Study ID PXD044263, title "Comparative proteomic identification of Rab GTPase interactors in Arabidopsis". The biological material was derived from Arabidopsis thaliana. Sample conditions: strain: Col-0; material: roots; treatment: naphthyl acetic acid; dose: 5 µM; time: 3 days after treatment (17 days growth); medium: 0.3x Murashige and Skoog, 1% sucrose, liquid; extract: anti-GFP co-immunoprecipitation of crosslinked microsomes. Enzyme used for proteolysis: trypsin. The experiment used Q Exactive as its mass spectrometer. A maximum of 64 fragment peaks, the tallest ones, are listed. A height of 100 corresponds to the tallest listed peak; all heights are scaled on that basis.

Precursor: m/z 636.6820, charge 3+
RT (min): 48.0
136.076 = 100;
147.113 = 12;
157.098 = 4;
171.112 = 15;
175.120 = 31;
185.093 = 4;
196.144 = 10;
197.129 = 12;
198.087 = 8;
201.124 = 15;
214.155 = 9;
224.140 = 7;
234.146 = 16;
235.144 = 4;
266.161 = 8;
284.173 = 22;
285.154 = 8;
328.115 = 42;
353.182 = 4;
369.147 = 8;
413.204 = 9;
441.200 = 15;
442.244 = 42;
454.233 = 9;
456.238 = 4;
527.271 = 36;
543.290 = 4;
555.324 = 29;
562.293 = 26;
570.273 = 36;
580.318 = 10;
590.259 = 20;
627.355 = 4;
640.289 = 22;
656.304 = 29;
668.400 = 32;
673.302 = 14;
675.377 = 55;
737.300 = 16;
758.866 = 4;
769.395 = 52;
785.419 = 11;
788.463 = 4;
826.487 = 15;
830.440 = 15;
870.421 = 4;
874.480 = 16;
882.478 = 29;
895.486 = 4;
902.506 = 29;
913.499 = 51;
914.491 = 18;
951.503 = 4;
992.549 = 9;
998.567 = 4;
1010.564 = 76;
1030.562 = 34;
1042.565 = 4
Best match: RKEELEQLLLEHQSR
Est. probability: 0.99
Mods: none; Error: +0.9 ppm; Protein: At4g33625 (At4g33625, Q8GXK1); Precursor neutral mass: 1907.024 Da
Peak assignments:
175.120  y1
527.271  y4
543.290  b4
656.304  y5
769.395  y6
785.419  b6
882.478  y7
Probably co-isolated: LGM(ox)GTNM(ox)YPSSALLGTHK, 3+, precursor 637.31. Ions: y1 147.113, b2 171.112, y2 284.173, y4 442.244, y5 555.324, b6 590.259, b7 737.300, y10 1010.564